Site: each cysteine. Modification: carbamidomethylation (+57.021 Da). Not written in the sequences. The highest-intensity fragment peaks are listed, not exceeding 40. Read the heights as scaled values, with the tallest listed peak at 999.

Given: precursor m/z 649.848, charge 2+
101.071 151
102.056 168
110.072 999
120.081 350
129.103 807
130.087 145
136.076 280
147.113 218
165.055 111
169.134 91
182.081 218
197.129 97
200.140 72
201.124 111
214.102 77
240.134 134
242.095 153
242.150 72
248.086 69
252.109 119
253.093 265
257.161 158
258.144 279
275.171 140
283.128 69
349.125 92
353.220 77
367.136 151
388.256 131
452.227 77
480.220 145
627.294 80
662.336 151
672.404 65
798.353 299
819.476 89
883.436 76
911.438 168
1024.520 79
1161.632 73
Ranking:
#1 HN[Deamidated]NIFGNILQK (0.85)
#2 HNN[Deamidated]IFGNILQK (0.10)
Positional isomers that this scan does not fully resolve.
Modified residues: deamidation on N2; Monoisotopic mass: 1297.6779 Da; Share of listed intensity explained: 72%; Bond coverage: 9 of 10; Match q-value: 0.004
Ions assigned (first sequence):
101.071 151 immonium Q
102.056 168 none
110.072 999 immonium H
120.081 350 immonium F
129.103 807 y_1-H2O
130.087 145 y_1-NH3
136.076 280 none
147.113 218 y_1
165.055 111 none
169.134 91 none
182.081 218 none
197.129 97 none
200.140 72 none
201.124 111 none
214.102 77 none
240.134 134 none
242.095 153 none
242.150 72 internal LQ
248.086 69 none
252.109 119 none
253.093 265 b_2
257.161 158 y_2-H2O
258.144 279 y_2-NH3
275.171 140 y_2
283.128 69 none
349.125 92 b_3-H2O
353.220 77 none
367.136 151 b_3
388.256 131 y_3
452.227 77 a_4
480.220 145 b_4
627.294 80 b_5
662.336 151 none
672.404 65 y_6
798.353 299 b_7
819.476 89 y_7
883.436 76 a_8
911.438 168 b_8
1024.520 79 b_9
1161.632 73 y_10

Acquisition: Proteins were digested with trypsin. Mass spectrometer used: Q Exactive.